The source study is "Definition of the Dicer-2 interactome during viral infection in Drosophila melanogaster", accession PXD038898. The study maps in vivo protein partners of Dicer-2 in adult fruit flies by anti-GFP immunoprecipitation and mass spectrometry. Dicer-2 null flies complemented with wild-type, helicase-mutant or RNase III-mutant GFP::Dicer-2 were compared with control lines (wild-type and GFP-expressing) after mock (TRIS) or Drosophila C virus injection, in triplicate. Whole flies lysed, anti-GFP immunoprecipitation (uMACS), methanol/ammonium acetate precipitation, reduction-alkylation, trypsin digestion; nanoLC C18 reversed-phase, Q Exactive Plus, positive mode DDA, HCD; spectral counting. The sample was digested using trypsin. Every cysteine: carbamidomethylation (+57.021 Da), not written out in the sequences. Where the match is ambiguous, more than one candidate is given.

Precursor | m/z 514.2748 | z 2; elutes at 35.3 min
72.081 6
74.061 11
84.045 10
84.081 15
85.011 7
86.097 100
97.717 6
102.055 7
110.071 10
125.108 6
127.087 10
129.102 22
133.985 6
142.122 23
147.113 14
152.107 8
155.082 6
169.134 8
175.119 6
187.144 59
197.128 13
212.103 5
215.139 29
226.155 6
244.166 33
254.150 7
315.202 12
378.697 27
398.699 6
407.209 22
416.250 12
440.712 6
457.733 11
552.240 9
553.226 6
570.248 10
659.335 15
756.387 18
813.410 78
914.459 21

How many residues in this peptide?
10 residues long.

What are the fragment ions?
147.11,y1 +K
244.17,y2 +P
315.20,y3 +A
416.25,y4 +T
659.34,y6 +NE
756.39,y7 +P
378.70,y7^2
813.41,y8 +G
407.21,y8^2
914.46,y9 +T
457.73,y9^2
215.14,b2 +LT
129.10,y1-18
226.16,y2-18
398.70,y8-17^2
197.13,b2-18
254.15,b3-18
187.14,a2
127.09,internal GP-28
155.08,internal GP
212.10,internal PN
74.06,imm(T)
84.05,imm(E-18)
84.08,imm(K-17)
86.10,imm(L/I)
102.06,imm(E)

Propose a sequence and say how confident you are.
* LTGPNETAPK	almost certain

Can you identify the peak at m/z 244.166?
You are looking at y2 at m/z 244.166, which corresponds to the last 2 residues (PK), charge 1+.

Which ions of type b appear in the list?
b2.